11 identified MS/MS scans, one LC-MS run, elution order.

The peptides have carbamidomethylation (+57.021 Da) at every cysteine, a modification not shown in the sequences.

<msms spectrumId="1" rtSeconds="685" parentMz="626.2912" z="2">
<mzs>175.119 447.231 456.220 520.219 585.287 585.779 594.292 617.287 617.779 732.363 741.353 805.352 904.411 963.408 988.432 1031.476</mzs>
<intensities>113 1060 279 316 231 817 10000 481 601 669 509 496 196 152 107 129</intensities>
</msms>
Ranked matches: {"RTM[Oxidation]DAVDASGGR": 0.90}
Mods: oxidation on M3; Molecular formula: C47H82N18O20S; Error: +0.4 ppm; Protein's organism: Pisum sativum; Order taken from the database: R1-D4, A5-D7, A8-G11
Fragment assignments: y1 175.119, y5 447.231, y8 732.363, b4 520.219, b7 805.352, y11-CH4SO 1031.476, b4-CH4SO 456.220, b7-CH4SO 741.353, parent-CH4SO(2+) 594.292, parent-H2O(2+) 617.287, parent-NH3(2+) 617.779

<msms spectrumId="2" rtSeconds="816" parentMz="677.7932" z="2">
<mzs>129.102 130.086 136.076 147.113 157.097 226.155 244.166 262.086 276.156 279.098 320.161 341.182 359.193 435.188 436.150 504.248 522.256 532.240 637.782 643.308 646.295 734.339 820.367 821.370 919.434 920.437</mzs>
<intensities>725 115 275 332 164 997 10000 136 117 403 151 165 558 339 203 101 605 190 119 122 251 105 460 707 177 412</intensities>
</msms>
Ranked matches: {"SSNM[Oxidation]VSDDQVEK": 0.90}
Mods: oxidation on M4; Molecular formula: C52H87N15O25S; Error: +0.0 ppm; Protein's organism: Pisum sativum; Order taken from the database: S1-M4, S6-V10
Fragment assignments: y1 147.113, y2 276.156, y7 820.367, y8 919.434, b4 436.150, y1-H2O 129.102, y1-NH3 130.086

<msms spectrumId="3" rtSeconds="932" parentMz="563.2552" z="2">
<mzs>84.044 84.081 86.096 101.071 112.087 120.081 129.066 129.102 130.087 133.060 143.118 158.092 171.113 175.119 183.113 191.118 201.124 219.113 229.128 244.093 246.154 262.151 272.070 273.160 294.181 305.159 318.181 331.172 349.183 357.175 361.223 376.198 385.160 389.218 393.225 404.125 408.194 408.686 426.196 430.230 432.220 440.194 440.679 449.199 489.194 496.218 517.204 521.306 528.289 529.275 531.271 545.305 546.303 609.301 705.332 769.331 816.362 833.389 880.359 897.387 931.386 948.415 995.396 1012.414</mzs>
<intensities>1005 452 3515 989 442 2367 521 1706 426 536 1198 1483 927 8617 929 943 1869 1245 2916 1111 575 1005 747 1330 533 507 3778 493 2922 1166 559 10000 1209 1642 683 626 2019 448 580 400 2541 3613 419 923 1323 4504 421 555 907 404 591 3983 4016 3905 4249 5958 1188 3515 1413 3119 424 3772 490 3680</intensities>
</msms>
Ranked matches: {"IDQCIM[Oxidation]SSR": 0.99}
Mods: oxidation on M6; Molecular formula: C43H76N14O17S2; Error: +0.4 ppm; Protein's organism: Pisum sativum; Order taken from the database: none
Fragment assignments: y1 175.119, y2 262.151, y3 349.183, y4 496.218, y5 609.301, y5(2+) 305.159, y6 769.331, y7 897.387, y7(2+) 449.199, y8 1012.414, b3 357.175, b4 517.204, y1-NH3 158.092, y3-H2O 331.172, y4-CH4SO 432.220, y5-CH4SO 545.305, y6-CH4SO 705.332, y7-CH4SO 833.389, y7-NH3 880.359, y7-H2O(2+) 440.194, y7-NH3(2+) 440.679, y8-CH4SO 948.415, y8-NH3 995.396, a2 201.124, DQ internal 244.093, DQC internal 404.125, Q-NH3 immonium 84.044, L/I immonium 86.096, Q immonium 101.071, R-NH3 immonium 112.087

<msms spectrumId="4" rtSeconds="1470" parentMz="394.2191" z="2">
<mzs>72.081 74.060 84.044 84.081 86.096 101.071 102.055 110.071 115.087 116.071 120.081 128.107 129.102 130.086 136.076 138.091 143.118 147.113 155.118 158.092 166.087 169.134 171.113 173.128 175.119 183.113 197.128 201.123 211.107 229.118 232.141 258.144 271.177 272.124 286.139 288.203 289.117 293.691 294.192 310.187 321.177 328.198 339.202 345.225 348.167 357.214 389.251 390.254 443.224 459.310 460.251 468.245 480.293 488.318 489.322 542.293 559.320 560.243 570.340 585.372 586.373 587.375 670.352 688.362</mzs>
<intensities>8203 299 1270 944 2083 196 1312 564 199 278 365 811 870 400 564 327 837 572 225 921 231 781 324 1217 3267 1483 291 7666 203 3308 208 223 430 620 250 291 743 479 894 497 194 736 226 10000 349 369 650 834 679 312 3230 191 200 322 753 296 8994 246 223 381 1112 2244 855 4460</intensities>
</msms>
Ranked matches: {"VEVDGIR": 0.99}
Mods: none; Molecular formula: C33H58N10O12; Error: +0.1 ppm; Protein's organism: Pisum sativum; Order taken from the database: none
Fragment assignments: y1 175.119, y2 288.203, y3 345.225, y4 460.251, y5 559.320, y6 688.362, b2 229.118, y1-NH3 158.092, y2-NH3 271.177, y3-NH3 328.198, y4-NH3 443.224, y5-NH3 542.293, y6-H2O 670.352, b2-H2O 211.107, a2 201.123, GI-CO internal 143.118, GI internal 171.113, VDG internal 272.124, DGI internal 286.139, V immonium 72.081, E-H2O immonium 84.044, L/I immonium 86.096, E immonium 102.055

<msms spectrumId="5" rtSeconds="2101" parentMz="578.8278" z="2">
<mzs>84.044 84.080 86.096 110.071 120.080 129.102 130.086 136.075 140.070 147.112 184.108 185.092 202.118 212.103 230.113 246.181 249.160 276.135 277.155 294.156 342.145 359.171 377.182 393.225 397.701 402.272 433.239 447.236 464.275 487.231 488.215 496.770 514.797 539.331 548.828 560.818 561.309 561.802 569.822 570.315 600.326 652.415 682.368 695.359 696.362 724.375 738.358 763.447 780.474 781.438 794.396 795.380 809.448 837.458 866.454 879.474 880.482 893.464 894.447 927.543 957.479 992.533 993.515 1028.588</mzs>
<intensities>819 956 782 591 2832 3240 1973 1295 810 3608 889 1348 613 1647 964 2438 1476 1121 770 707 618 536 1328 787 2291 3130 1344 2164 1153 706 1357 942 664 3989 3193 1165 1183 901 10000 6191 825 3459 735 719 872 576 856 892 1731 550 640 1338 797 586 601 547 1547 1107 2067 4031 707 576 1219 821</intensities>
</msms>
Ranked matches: {"QTFQLHGVVK": 0.99}
Mods: none; Molecular formula: C53H85N15O14; Error: +0.9 ppm; Order taken from the database: G7-V8
Fragment assignments: y1 147.112, y2 246.181, y4 402.272, y5 539.331, y6 652.415, y7 780.474, y8 927.543, y8(2+) 464.275, y9 1028.588, y9(2+) 514.797, b2 230.113, b3 377.182, y1-H2O 129.102, y1-NH3 130.086, y7-NH3 763.447, b2-H2O 212.103, b3-H2O 359.171, b4-H2O 487.231, b4-NH3 488.215, b6-NH3 738.358, b7-H2O 794.396, b7-NH3 795.380, b7-H2O(2+) 397.701, b8-H2O 893.464, b8-NH3 894.447, b8-H2O(2+) 447.236, b9-H2O 992.533, b9-NH3 993.515, b9-H2O(2+) 496.770, a2 202.118, parent-H2O(2+) 569.822, parent-NH3(2+) 570.315, FQ internal 276.135, HGV internal 294.156, HGVV internal 393.225, Q-NH3 immonium 84.044, K-NH3 immonium 84.080, L/I immonium 86.096, H immonium 110.071, F immonium 120.080

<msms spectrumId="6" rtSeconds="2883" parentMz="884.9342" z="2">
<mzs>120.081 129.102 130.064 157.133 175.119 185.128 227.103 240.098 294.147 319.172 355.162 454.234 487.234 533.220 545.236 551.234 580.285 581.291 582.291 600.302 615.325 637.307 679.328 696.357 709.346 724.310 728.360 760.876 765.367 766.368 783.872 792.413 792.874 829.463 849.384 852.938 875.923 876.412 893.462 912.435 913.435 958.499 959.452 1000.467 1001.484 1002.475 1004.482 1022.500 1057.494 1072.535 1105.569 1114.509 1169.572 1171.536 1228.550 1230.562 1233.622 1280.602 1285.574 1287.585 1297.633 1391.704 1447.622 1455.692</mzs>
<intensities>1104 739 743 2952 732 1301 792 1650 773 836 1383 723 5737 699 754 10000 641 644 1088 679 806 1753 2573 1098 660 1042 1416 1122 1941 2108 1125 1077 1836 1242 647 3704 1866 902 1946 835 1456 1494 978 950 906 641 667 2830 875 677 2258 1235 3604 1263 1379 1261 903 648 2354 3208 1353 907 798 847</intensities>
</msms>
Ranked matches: {"ALEGTQFETLKPCM[Oxidation]K": 0.99}
Mods: oxidation on M14; Molecular formula: C76H125N19O25S2; Error: +0.2 ppm; Protein's organism: Pisum sativum; Order taken from the database: A1-L2, G4-T5, P12-C13, M14-K15
Fragment assignments: y2 294.147, y4 551.234, y5 679.328, y6 792.413, y7 893.462, y8 1022.500, y9 1169.572, y10 1297.633, y12 1455.692, y12(2+) 728.360, y13(2+) 792.874, b2 185.128, b6 600.302, b8 876.412, y1-H2O 129.102, y4-CH4SO 487.234, y4-H2O 533.220, y5-CH4SO 615.325, y7-CH4SO 829.463, y8-CH4SO 958.499, y8-H2O 1004.482, y9-CH4SO 1105.569, y10-NH3 1280.602, y12-CH4SO 1391.704, y12-CH4SO(2+) 696.357, y13-CH4SO(2+) 760.876, y13-H2O(2+) 783.872, b5-H2O 454.234, b6-H2O 582.291, b9-H2O 959.452, b10-H2O 1072.535, a2 157.133, parent-CH4SO(2+) 852.938, parent-H2O(2+) 875.923, F immonium 120.081
Another precursor seems to contribute: FSSCGGGGGSFGAGGGFGSR (2+, m/z 883.37): y1 175.119, y3 319.172, y6 580.285, y7 637.307, y9 765.367, y10 912.435

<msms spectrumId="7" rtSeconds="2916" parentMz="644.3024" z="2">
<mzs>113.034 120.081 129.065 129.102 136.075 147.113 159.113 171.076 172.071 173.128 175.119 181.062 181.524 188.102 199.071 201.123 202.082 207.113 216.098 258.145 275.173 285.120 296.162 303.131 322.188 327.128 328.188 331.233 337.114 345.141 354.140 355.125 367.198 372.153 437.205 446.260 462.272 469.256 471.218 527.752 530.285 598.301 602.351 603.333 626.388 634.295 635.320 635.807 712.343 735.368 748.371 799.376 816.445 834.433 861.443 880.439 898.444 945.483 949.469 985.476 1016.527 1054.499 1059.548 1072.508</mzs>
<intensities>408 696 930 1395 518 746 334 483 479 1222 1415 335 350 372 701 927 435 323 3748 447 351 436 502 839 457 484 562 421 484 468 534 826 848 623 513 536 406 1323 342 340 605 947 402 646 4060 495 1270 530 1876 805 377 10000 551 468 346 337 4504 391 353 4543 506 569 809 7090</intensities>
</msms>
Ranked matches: {"TNSSVSNEFFR": 0.99}
Mods: none; Molecular formula: C55H82N16O20; Error: +0.9 ppm; Order taken from the database: T1-N2
Fragment assignments: y1 175.119, y2 322.188, y3 469.256, y4 598.301, y5 712.343, y6 799.376, y7 898.444, y8 985.476, y9 1072.508, b2 216.098, b3 303.131, y7-H2O 880.439, y9-H2O 1054.499, y9-H2O(2+) 527.752, b2-NH3 199.071, b3-H2O 285.120, b4-H2O 372.153, b5-H2O 471.218, a2 188.102, NS internal 202.082, F immonium 120.081

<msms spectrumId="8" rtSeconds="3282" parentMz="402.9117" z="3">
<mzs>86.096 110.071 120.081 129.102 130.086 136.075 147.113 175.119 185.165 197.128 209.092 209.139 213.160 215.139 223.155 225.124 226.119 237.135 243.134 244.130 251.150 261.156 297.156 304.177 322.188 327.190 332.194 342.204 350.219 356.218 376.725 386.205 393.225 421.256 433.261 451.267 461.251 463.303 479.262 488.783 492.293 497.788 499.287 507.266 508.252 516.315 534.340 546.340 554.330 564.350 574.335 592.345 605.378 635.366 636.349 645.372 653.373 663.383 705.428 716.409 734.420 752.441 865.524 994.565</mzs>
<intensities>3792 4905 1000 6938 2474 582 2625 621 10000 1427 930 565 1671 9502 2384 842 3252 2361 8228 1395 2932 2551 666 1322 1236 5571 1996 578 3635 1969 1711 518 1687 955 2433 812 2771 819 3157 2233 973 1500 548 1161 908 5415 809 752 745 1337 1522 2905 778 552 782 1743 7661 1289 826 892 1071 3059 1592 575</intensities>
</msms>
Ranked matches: {"VLELVHIAANK": 0.99}
Mods: none; Molecular formula: C55H95N15O15; Error: +0.1 ppm; Order taken from the database: I7-A8
Fragment assignments: y1 147.113, y2 261.156, y3 332.194, y5 516.315, y6 653.373, y6(2+) 327.190, y7 752.441, y7(2+) 376.725, y8 865.524, y9 994.565, y9(2+) 497.788, y10(2+) 554.330, b2 213.160, b3 342.204, y1-H2O 129.102, y1-NH3 130.086, y2-NH3 244.130, y4-NH3 386.205, y5-NH3 499.287, y6-NH3 636.349, y9-H2O(2+) 488.783, a2 185.165, VH-CO internal 209.139, LE-CO internal 215.139, HI-CO internal 223.155, LE-H2O internal 225.124, VH internal 237.135, LE internal 243.134, HI internal 251.150, HIA internal 322.188, LVH internal 350.219, LEL internal 356.218, HIAA internal 393.225, VHIA internal 421.256, LVHI internal 463.303, ELVH internal 479.262, L/I immonium 86.096, H immonium 110.071

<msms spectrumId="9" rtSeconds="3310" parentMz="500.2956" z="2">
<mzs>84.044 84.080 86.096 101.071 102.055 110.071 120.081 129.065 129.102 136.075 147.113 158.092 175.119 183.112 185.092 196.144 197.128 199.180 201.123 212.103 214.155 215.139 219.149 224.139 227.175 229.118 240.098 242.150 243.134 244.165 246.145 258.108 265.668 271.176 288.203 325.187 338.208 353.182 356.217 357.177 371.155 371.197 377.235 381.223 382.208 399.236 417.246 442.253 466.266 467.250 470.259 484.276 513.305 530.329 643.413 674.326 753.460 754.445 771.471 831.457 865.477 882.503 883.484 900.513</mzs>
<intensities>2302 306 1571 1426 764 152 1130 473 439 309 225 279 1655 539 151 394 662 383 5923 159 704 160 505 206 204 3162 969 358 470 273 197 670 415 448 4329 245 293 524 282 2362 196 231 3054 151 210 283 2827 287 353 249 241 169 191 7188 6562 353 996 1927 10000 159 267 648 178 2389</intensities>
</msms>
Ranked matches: {"VEQILEIR": 0.99}
Mods: none; Molecular formula: C44H78N12O14; Error: +0.6 ppm; Order taken from the database: none
Fragment assignments: y1 175.119, y2 288.203, y3 417.246, y4 530.329, y4(2+) 265.668, y5 643.413, y6 771.471, y7 900.513, b2 229.118, b3 357.177, b4 470.259, y1-NH3 158.092, y2-NH3 271.176, y3-H2O 399.236, y4-NH3 513.305, y6-H2O 753.460, y6-NH3 754.445, y6-H2O(2+) 377.235, y7-H2O 882.503, y7-NH3 883.484, a2 201.123, IL-CO internal 199.180, QI-CO internal 214.155, LE-CO internal 215.139, IL internal 227.175, EQ-H2O internal 240.098, QI internal 242.150, LE internal 243.134, EQ internal 258.108, ILE-H2O internal 338.208, ILE internal 356.217, EQIL internal 484.276, E-H2O immonium 84.044, L/I immonium 86.096, Q immonium 101.071, E immonium 102.055

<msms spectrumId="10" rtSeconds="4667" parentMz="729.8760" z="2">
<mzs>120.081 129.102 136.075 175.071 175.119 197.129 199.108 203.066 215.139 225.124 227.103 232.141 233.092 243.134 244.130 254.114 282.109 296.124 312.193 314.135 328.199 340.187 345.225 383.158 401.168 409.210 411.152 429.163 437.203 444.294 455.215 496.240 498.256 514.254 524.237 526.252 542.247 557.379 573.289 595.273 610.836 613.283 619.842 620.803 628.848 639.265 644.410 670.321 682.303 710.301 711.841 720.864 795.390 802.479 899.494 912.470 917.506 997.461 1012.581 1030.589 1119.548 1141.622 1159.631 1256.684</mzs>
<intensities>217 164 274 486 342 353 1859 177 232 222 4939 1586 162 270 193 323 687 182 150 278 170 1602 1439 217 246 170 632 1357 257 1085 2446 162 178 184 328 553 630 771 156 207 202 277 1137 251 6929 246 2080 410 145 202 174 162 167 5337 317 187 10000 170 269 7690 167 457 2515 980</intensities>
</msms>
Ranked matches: {"DSPELDASSLVIGR": 0.99}
Mods: none; Molecular formula: C61H103N17O24; Error: +0.9 ppm; Protein's organism: Pisum sativum; Order taken from the database: D1-S2, A7-S8
Fragment assignments: y1 175.119, y2 232.141, y3 345.225, y4 444.294, y5 557.379, y6 644.410, y8 802.479, y9 917.506, y10 1030.589, y11 1159.631, y12 1256.684, y12(2+) 628.848, b2 203.066, b4 429.163, b5 542.247, y3-NH3 328.199, y9-H2O 899.494, y10-H2O 1012.581, y11-H2O 1141.622, y12-H2O(2+) 619.842, b3-H2O 282.109, b4-H2O 411.152, b5-H2O 524.237, b6-H2O 639.265, b7-H2O 710.301, a2 175.071, a4 401.168, a5 514.254, parent-H2O(2+) 720.864, PE-CO internal 199.108, EL-CO internal 215.139, EL-H2O internal 225.124, PE internal 227.103, EL internal 243.134, SPE-H2O internal 296.124, SPE internal 314.135, PEL internal 340.187, PELD internal 455.215, PELDA internal 526.252, PELDAS internal 613.283

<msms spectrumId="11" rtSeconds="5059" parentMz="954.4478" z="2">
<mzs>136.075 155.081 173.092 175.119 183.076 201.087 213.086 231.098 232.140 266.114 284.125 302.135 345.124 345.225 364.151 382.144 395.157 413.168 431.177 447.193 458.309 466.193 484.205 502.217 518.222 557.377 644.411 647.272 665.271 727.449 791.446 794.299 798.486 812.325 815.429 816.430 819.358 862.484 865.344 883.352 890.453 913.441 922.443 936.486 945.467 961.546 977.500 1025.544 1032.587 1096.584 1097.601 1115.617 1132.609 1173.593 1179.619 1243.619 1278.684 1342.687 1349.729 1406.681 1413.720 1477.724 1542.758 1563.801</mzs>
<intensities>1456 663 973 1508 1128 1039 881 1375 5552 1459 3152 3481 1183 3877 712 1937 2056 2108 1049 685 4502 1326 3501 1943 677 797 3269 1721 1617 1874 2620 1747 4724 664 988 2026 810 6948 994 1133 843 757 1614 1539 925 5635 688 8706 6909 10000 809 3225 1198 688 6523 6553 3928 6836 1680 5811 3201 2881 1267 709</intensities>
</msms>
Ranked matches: {"EATEAYM[Oxidation]AYAM[Oxidation]SVLLGR": 0.99}
Mods: oxidation on M7 and oxidation on M11; Molecular formula: C82H130N20O28S2; Error: +0.3 ppm; Order taken from the database: E1-A2
Fragment assignments: y1 175.119, y2 232.140, y3 345.225, y4 458.309, y5 557.377, y6 644.411, y7 791.446, y8 862.484, y9 1025.544, y10 1096.584, y11 1243.619, y12 1406.681, y13 1477.724, b2 201.087, b3 302.135, b4 431.177, b5 502.217, b6 665.271, b7 812.325, b8 883.352, y7-CH4SO 727.449, y8-CH4SO 798.486, y9-CH4SO 961.546, y10-CH4SO 1032.587, y11-CH4SO 1179.619, y12-CH4SO 1342.687, y13-CH4SO 1413.720, y14-CH4SO 1542.758, b2-H2O 183.076, b3-H2O 284.125, b4-H2O 413.168, b5-H2O 484.205, b6-H2O 647.272, b7-H2O 794.299, b8-CH4SO 819.358, b8-H2O 865.344, a2 173.092, parent-CH4SO(2+) 922.443, TE-H2O internal 213.086, TE internal 231.098, EAY internal 364.151, AYM[Oxidation] internal 382.144, Y immonium 136.075

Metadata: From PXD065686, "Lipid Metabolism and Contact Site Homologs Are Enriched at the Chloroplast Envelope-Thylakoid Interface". The sample was taken from Lathyrus oleraceus. The study asks how lipids move from the chloroplast envelope to the thylakoid membrane, testing for direct membrane contacts. Pea chloroplast membranes were split into inner envelope and thylakoid fractions and then separated on continuous sucrose gradients. Serial gradient fractions were profiled by proteomics to find proteins enriched in an intermediate-density membrane population. Conditions of this sample: material: chloroplast membrane fraction; extract: sucrose gradient membrane fraction, in-gel tryptic digest. Proteolysis: trypsin. Recorded on Orbitrap Eclipse.